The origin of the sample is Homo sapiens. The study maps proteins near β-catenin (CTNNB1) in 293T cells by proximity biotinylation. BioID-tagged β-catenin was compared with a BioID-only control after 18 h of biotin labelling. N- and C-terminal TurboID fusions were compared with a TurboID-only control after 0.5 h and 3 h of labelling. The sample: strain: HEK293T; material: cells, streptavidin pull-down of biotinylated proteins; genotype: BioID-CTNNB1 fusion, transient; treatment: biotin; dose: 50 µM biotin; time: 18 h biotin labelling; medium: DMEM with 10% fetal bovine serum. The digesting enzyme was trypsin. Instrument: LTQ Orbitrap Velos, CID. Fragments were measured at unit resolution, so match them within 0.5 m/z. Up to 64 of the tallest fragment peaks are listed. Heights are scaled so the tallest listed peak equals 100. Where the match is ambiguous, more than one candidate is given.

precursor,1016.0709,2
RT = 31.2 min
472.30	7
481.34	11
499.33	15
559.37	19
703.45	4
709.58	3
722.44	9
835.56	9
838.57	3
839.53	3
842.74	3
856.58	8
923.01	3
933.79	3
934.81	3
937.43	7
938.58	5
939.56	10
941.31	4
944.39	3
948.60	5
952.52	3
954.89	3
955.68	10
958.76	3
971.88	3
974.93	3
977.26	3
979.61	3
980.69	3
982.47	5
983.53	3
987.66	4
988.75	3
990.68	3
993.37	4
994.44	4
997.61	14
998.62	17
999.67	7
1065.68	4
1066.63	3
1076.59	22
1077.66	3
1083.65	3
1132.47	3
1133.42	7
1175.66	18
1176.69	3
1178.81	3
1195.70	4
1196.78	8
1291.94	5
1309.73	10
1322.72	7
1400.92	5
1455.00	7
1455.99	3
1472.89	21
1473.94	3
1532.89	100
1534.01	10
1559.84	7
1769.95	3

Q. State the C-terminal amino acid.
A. Asparagine [N].

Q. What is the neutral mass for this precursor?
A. Using (m/z − 1.00728) × 2, the mass is 2030.127 Da.

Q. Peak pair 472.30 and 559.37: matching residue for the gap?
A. The spacing of 87.07 matches serine (S), whose residue mass is 87.03.

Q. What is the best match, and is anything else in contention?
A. GLNTIPLFVQLLYSPIEN - 0.99

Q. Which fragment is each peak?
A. 472.30 [y4], 481.34 [b5-H2O], 499.33 [b5], 559.37 [y5], 709.58 [b7], 722.44 [y6], 835.56 [y7], 838.57 [b8-H2O], 856.58 [b8], 948.60 [y8], 955.68 [b9], 1065.68 [b10-H2O], 1076.59 [y9], 1077.66 [y9 iso1], 1083.65 [b10], 1175.66 [y10], 1176.69 [y10 iso1], 1178.81 [b11-H2O], 1196.78 [b11], 1291.94 [b12-H2O], 1309.73 [b12], 1322.72 [y11], 1455.00 [b13-H2O], 1472.89 [b13], 1473.94 [b13 iso1], 1532.89 [y13], 1534.01 [y13 iso1], 1559.84 [b14], 1769.95 [b16]